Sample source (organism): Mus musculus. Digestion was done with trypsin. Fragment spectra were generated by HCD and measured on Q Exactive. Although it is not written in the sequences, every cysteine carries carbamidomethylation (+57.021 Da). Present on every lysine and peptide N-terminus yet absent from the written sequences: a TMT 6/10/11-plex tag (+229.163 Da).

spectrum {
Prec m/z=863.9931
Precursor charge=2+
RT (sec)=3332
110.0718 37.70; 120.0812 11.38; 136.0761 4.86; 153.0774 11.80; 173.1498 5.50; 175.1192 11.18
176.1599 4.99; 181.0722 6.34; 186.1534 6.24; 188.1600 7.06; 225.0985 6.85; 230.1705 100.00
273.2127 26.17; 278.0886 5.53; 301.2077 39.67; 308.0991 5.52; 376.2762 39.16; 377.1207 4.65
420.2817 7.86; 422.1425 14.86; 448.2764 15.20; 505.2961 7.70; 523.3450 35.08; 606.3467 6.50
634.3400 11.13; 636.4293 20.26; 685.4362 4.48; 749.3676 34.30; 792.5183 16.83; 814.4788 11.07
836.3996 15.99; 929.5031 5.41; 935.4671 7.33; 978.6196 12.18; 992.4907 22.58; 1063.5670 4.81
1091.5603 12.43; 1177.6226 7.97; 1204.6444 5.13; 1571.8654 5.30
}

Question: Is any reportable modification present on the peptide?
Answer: No modifications to list.

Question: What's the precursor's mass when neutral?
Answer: Taking the proton mass 1.00728 off the m/z and then multiplying by 2 gives 1725.972 Da.

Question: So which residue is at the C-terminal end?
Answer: That is lysine (K).

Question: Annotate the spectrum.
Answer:
376.28	y_1
523.35	y_2
636.43	y_3
792.52	y_5
978.62	y_7
301.21	b_1
448.28	b_2
505.30	b_3
634.34	b_4
749.37	b_5
836.40	b_6
935.47	b_7
992.49	b_8
1091.56	b_9
1204.64	b_10
273.21	a_1
420.28	a_2
606.35	a_4
1063.57	a_9
120.08	imm(F)
230.17	intact tag

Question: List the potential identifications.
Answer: AFGEDSVGVIFK
How sure: 99%

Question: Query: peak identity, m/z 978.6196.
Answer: m/z 978.6196 represents y_7, namely the last 7 residues (SVGVIFK), charge 1+.

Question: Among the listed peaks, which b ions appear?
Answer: b1, b2, b3, b4, b5, b6, b7, b8, b9 and b10.